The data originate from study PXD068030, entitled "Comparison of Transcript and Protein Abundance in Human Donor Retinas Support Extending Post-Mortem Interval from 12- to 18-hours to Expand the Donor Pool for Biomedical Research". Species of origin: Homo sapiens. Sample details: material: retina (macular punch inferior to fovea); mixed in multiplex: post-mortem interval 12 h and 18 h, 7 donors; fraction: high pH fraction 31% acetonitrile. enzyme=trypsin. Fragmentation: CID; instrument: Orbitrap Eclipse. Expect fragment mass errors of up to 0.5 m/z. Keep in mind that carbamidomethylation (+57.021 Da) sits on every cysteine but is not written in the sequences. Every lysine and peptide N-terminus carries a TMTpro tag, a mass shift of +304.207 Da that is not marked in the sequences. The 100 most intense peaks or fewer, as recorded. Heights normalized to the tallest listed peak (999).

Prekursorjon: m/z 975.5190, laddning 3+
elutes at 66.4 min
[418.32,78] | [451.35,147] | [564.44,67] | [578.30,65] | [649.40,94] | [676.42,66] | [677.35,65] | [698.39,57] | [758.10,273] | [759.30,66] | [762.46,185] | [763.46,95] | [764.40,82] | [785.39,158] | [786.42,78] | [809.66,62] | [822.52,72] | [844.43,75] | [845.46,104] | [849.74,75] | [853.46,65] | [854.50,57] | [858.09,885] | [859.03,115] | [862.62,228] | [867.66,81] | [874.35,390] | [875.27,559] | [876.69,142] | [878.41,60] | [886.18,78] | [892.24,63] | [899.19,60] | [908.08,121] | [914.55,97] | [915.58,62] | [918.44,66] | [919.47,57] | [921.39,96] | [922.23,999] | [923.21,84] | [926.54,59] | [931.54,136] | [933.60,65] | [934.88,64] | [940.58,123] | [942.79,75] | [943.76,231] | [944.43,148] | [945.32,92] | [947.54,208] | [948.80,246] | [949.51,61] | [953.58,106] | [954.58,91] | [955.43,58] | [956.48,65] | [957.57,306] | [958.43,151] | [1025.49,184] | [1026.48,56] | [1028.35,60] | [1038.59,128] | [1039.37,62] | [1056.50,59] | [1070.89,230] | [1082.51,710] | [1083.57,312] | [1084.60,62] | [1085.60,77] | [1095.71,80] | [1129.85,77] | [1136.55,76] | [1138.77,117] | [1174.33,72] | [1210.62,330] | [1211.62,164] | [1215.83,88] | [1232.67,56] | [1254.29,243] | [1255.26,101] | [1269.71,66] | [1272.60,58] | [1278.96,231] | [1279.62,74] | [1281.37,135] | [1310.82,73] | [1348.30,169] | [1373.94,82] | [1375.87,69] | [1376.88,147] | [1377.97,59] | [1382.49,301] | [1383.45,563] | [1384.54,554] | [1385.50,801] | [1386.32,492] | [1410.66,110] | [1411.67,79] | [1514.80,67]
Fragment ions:
b1: 418.32
b2: 578.30
b3: 649.40
y7: 698.39
y12^2+: 758.10
b4: 762.46
b4 iso1: 763.46
y8: 785.39
y8 iso1: 786.42
y13^2+: 822.52
y14^2+: 858.09
b5: 875.27
y9: 914.55
b11^2+: 922.23
y16^2+: 944.43
y17^2+: 1025.49
b6: 1038.59
b14^2+: 1070.89
y11: 1082.51
y11 iso1: 1083.57
b7: 1095.71
y19^2+: 1138.77
y20^2+: 1174.33
b8: 1210.62
b8 iso1: 1211.62
y21^2+: 1254.29
b19^2+: 1278.96
b21^2+: 1375.87
b10: 1410.66
b10 iso1: 1411.67
y12: 1514.80
Plausible peptides:
* LCALLYGDAEKPAESGGSQPPR	0.99
Monoisotopic mass: 2923.5359 Da; Bond coverage: 16 of 21; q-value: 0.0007; Organism: Homo sapiens